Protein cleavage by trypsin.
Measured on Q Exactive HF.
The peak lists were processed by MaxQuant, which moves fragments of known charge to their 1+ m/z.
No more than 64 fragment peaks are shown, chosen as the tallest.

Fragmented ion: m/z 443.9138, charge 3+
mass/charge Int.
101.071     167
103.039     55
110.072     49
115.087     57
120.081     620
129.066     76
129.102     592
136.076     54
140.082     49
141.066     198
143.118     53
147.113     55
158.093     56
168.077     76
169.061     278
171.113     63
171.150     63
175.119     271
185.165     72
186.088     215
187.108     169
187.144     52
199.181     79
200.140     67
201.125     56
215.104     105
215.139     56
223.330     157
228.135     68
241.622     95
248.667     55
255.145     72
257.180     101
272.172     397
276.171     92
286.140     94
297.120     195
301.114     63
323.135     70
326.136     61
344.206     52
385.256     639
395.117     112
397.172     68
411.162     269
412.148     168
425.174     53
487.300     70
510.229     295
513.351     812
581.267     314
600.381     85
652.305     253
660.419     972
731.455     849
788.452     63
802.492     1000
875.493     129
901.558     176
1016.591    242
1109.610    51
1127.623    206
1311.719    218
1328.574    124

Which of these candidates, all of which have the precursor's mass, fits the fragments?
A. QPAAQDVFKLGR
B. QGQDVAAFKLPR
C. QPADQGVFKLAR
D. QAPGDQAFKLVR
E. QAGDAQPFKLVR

B - QGQDVAAFKLPR. b and y ions with a match: 1 for A, 11 for B, 1 for C, 1 for D and 1 for E.

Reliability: high
Ions assigned:
m/z 101.071: a1
m/z 120.081: imm F
m/z 143.118: VA-CO internal
m/z 158.093: a2
m/z 168.077: b2-H2O
m/z 169.061: b2-NH3
m/z 171.113: VA internal
m/z 175.119: y1
m/z 186.088: b2
m/z 187.108: DV-CO internal
m/z 215.104: DV internal
m/z 248.667: y4-NH3²⁺
m/z 255.145: y2-NH3
m/z 257.180: y4²⁺
m/z 272.172: y2
m/z 276.171: FK internal
m/z 286.140: DVA internal
m/z 297.120: b3-NH3
m/z 301.114: GQD internal
m/z 385.256: y3
m/z 411.162: b4-H2O
m/z 412.148: b4-NH3
m/z 510.229: b5-H2O
m/z 513.351: y4
m/z 581.267: b6-H2O
m/z 652.305: b7-H2O
m/z 660.419: y5
m/z 731.455: y6
m/z 802.492: y7
m/z 901.558: y8
m/z 1016.591: y9
m/z 1127.623: y10-NH3